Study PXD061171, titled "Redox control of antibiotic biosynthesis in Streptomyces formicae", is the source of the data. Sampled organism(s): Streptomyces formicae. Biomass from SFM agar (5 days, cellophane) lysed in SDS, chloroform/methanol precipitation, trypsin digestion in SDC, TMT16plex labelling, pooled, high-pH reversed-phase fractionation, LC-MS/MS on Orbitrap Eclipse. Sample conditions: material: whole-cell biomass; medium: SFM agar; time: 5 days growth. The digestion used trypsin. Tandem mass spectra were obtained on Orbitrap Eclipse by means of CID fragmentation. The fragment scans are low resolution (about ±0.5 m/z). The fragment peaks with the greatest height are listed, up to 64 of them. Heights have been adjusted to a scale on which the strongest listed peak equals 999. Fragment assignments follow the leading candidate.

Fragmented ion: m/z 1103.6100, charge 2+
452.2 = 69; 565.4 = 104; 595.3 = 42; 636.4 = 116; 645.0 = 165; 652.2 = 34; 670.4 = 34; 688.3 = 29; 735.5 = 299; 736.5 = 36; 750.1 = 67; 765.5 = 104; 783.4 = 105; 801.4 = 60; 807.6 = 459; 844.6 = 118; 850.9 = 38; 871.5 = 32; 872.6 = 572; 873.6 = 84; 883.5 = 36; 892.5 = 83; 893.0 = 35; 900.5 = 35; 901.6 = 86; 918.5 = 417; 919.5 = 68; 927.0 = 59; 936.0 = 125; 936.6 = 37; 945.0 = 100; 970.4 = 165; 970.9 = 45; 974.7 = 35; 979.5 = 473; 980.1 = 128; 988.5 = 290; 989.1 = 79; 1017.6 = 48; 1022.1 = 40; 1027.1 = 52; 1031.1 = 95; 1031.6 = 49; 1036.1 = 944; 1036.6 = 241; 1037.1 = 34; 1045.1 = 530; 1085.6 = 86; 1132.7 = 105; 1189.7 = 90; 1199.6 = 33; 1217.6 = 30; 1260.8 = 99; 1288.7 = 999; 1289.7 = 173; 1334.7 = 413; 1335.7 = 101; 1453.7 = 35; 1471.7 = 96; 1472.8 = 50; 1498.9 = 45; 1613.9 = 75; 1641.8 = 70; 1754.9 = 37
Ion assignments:
918.5	y9
1017.6	y10
1334.7	y13
1471.7	y14
1641.8	y16
1754.9	y17
452.2	b1
565.4	b2
636.4	b3
735.5	b4
872.6	b5
1132.7	b7
1189.7	b8
1288.7	b9
645.0	b9^2
1498.9	b11
750.1	b11^2
1613.9	b12
807.6	b12^2
901.6	b14^2
945.0	b15^2
988.5	b16^2
1045.1	b17^2
900.5	y9-18
979.5	b16-18^2
1036.1	b17-18^2
844.6	a5
1260.8	a9
873.6	b5 13C
919.5	y9 13C
1289.7	b9 13C
1335.7	y13 13C
1472.8	y14 13C
Peptide: [TMTpro]-FIAVHPYGVPLDSTSSIV [99%]
Mods: a TMTpro tag on the N-terminus
Elemental formula: C97[13C]7H161N21[15N]2O29
Precursor error: +2.2 ppm
Intensity explained: 78%
Cleavages seen: 14 of 17
Species: Streptomyces formicae
Termini: one end was not made by the enzyme
Order taken from the database: P6-Y7, P10-L11, S13-T14